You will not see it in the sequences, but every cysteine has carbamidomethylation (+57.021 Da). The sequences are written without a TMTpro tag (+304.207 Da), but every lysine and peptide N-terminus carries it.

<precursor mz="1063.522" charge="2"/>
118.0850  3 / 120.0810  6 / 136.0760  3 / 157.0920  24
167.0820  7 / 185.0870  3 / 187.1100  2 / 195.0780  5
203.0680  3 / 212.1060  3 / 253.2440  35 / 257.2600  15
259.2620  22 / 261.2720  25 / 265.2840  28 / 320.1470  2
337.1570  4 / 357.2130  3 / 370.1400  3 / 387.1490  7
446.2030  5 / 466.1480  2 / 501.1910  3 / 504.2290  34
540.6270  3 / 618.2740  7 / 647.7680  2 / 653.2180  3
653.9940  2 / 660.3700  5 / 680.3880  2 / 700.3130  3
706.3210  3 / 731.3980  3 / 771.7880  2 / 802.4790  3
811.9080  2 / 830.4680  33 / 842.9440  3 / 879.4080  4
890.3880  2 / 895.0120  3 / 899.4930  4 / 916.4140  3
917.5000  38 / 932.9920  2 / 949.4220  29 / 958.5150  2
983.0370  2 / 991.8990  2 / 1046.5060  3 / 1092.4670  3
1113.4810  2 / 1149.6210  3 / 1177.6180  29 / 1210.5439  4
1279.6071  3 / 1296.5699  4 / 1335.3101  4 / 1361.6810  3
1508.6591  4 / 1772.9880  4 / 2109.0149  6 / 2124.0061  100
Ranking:
* GGPGSAVSPYPSFNPSSDV [99%]
Mods: only the fixed ones | Molecular formula: C88[13C]7H141N21[15N]2O32 | Theoretical neutral mass: 2125.0289 Da | Share of listed intensity explained: 38% | Cleavages seen: 10 of 18 | Measured neutral mass: 2125.029 Da
Labelled peaks:
118.0850: y1
120.0810: Imm-F
136.0760: Imm-Y
320.1470: y3
387.1490: internal PSSD
446.2030: internal PSFN
504.2290: y5
618.2740: y6
660.3700: b5
706.3210: internal PYPSFN
731.3980: b6
830.4680: b7
899.4930: b8-H2O
917.5000: b8
949.4220: y9
1149.6210: a10
1177.6180: b10
1296.5699: y12
1361.6810: b12

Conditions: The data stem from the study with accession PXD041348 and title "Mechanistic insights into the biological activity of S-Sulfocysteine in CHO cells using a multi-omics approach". Organism of origin: Cricetulus griseus. The sample: run type: fraction series; strain: CHO-K1 GS; material: cells; extract: tryptic peptides, high pH reversed-phase fraction; fraction: fraction 2. Proteins were proteolysed with trypsin. Instrument used: timsTOF Pro.